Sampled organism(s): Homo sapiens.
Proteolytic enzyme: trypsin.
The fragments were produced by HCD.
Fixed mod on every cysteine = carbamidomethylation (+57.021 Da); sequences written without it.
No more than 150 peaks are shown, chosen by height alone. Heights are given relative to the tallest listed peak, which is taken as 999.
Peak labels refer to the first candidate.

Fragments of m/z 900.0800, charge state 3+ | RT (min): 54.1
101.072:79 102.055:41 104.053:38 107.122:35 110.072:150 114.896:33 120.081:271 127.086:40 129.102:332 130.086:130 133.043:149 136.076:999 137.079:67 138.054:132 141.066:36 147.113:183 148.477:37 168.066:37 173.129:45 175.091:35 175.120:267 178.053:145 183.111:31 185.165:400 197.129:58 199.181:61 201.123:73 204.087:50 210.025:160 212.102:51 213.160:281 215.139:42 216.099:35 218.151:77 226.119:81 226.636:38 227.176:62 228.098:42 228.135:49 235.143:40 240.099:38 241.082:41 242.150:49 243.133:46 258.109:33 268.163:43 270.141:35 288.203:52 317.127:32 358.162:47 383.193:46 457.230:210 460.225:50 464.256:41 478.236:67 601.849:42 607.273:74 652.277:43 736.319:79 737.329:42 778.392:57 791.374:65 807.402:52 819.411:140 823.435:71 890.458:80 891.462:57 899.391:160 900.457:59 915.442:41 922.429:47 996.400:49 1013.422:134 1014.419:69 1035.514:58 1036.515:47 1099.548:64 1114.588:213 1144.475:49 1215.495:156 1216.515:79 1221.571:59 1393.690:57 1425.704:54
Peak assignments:
147.11  y1 +K
218.15  y2 +A
478.24  y4 +EM
607.27  y5 +E
736.32  y6 +E
1013.42  y8 +NY
1144.48  y9 +M
1215.50  y10 +A
213.16  b2 +IV
457.23  b4 +ED
1221.57  b10
129.10  y1-H2O
130.09  y1-NH3
201.12  y2-NH3
460.23  y4-H2O
996.40  y8-NH3
185.17  a2
317.13  internal-AMN
358.16  internal-EDI
102.06  imm(E)
104.05  imm(M)
120.08  imm(F)
133.04  imm(C(cam))
136.08  imm(Y)
137.08  imm(Y) iso1
737.33  y6 iso1
1014.42  y8 iso1
Top candidate: IVEDIKESFCYVAMNYEEEMAK [highly likely, 90%]
Elemental formula: C118H180N26O40S3; Mass error: +6.3 ppm; Share of listed intensity explained: 52%; Backbone bonds with an ion: 11 of 21